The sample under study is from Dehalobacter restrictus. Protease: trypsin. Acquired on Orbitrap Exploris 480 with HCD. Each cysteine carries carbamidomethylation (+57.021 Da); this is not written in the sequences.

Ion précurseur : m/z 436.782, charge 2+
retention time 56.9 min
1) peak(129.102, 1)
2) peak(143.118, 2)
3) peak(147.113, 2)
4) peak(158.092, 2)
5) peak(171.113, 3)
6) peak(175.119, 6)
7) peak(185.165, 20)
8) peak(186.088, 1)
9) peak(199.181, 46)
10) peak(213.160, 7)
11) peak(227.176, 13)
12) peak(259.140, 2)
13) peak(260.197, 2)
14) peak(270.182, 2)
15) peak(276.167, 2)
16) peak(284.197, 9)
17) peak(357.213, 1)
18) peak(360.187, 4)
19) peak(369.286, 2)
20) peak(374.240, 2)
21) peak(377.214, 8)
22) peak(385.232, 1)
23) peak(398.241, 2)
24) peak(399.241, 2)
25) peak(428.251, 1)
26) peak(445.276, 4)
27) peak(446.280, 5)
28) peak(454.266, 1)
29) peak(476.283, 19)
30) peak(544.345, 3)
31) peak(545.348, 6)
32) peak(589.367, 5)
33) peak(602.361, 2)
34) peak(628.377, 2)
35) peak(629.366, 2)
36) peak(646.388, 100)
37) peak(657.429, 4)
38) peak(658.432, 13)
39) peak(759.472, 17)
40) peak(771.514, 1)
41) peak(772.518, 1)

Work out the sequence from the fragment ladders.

The precursor at m/z 436.782 with charge 2+ has a neutral mass of 871.549 Da.

y series from the C-terminal end, starting value H2O + H+ (19.018):
y1 175.119: +156.101 = R
y2 276.167: +101.048 = T
y3 377.214: +101.047 = T
y4 476.283: +99.069 = V
y5 589.367: +113.084 = L/I
y6 646.388: +57.021 = G
y7 759.472: +113.084 = L/I
Difference between MH+ and the last y ion: 113.08 = L/I

We read the b series from the N-terminus, starting from a proton (1.007):
b2 227.176: +226.169 = a gap consistent with L/I + L/I
b3 284.197: +57.021 = G

Match: LLGLVTTR, calculated mass 871.549 Da. The mass differences alone cannot distinguish L from I.

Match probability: 0.99
What each peak is: 175.119: y1; 276.167: y2; 377.214: y3; 476.283: y4; 589.367: y5; 646.388: y6; 759.472: y7; 227.176: b2; 284.197: b3; 158.092: y1-NH3; 259.140: y2-NH3; 360.187: y3-NH3; 628.377: y6-H2O; 629.366: y6-NH3; 199.181: a2; 143.118: LG-CO internal; 171.113: LG internal; 185.165: LV-CO internal; 213.160: LV internal; 270.182: GLV internal